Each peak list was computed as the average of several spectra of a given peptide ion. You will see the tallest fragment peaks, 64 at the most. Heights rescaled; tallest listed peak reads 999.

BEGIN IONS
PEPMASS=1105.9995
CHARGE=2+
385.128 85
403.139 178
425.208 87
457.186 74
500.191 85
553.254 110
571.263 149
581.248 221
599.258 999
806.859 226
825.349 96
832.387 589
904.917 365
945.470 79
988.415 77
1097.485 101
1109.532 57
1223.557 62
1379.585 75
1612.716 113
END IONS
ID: ESGEPVPEYDYLPYFYSR
Confidence: 0.90
PTMs: none; Molecular formula: C104H139N21O33; Monoisotopic mass: 2209.9844 Da; Matched intensity: 91%; Bonds covered: 8 of 17; Residues the ladder does not order: E1-E4, P7-E8, D10-Y11, P13-F15, Y16-R18
Peak identities: {"425.208": "y3", "832.387": "y6", "945.470": "y7", "1223.557": "y9", "1612.716": "y12", "806.859": "y12(2+)", "904.917": "y14(2+)", "403.139": "b4", "500.191": "b5", "599.258": "b6", "825.349": "b8", "988.415": "b9", "1379.585": "b12", "385.128": "b4-H2O", "581.248": "b6-H2O", "571.263": "a6"}

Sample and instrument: The sample is from Zea mays. Fragmentation by CID.